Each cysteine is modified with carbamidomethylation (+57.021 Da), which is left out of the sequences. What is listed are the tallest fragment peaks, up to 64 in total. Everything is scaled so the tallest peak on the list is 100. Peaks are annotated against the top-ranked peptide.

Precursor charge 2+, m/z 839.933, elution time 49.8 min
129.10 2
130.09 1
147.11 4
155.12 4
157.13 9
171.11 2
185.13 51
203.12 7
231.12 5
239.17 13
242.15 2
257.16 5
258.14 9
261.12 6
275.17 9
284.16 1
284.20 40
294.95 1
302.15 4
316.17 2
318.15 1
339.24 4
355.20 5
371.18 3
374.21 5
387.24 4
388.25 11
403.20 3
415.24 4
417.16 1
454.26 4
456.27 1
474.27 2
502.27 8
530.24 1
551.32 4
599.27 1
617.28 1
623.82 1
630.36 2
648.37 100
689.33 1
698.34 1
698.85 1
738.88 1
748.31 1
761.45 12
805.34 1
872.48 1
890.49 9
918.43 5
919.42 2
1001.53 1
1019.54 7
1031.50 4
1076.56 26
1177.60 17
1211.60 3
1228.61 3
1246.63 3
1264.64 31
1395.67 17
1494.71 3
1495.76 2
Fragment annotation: 147.11 is y1+, 275.17 is y2+, 388.25 is y3+, 551.32 is y4+, 648.37 is y5+, 761.45 is y6+, 890.49 is y7+, 1019.54 is y8+, 1076.56 is y9+, 1177.60 is y10+, 1264.64 is y11+, 1395.67 is y12+, 698.34 is y12++, 185.13 is b2+, 284.20 is b3+, 415.24 is b4+, 502.27 is b5+, 918.43 is b9+, 1031.50 is b10+, 129.10 is y1-H2O+, 130.09 is y1-NH3+, 257.16 is y2-H2O+, 258.14 is y2-NH3+, 872.48 is y7-H2O+, 1001.53 is y8-H2O+, 1246.63 is y11-H2O+, 623.82 is y11-H2O++, 738.88 is y13-H2O++, 157.13 is a2+, 387.24 is a4+, 171.11 is int. AV, 203.12 is int. VM-CO, 231.12 is int. VM, 242.15 is int. LQ, 261.12 is int. PY, 302.15 is int. AVM, 318.15 is int. VMS, 374.21 is int. IPY, 417.16 is int. TGEE
Top hit: IAVMSTGEEIPYLQK
Probability correct: 0.99
Molecular formula: C75H123N17O24S; Residues the ladder does not order: I1-A2

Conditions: The sample under study is from Homo sapiens. How were the ions fragmented? By HCD.